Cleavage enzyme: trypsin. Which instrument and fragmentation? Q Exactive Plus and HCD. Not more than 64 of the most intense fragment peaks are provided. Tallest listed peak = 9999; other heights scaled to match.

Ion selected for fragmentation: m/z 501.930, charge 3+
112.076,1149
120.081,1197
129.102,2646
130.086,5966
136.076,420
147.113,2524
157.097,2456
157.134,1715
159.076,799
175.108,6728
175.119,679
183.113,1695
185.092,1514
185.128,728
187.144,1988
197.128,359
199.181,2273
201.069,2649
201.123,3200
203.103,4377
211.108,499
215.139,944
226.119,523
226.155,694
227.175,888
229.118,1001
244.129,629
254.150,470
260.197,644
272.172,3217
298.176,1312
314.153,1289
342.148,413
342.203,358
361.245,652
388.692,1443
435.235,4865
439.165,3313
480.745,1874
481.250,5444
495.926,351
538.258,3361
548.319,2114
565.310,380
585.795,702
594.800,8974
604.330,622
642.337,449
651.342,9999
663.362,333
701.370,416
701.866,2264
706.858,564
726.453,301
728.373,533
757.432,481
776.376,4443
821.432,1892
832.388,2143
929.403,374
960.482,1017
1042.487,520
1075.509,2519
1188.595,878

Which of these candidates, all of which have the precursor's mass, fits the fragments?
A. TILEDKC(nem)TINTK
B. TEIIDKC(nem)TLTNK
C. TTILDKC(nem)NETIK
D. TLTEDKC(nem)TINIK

Answer C: TTILDKC(nem)NETIK.

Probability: 99%
Annotated peaks:
129.102 y1-H2O
130.086 y1-NH3
147.113 y1
175.108 a2
185.092 b2-H2O
187.144 internal TI-CO
197.128 internal TI-H2O
199.181 internal IL-CO
201.123 internal LD-CO
203.103 b2
215.139 internal TI
227.175 internal IL
229.118 internal LD
244.129 internal DK
260.197 y2
298.176 b3-H2O
342.203 internal ILD
361.245 y3
480.745 y7(2+)
495.926 precursor-H2O(3+)
538.258 y8(2+)
585.795 y9-H2O(2+)
594.800 y9(2+)
604.330 y5
642.337 y10-H2O(2+)
651.342 y10(2+)
701.866 y11(2+)
832.388 y6
960.482 y7
1075.509 y8
1188.595 y9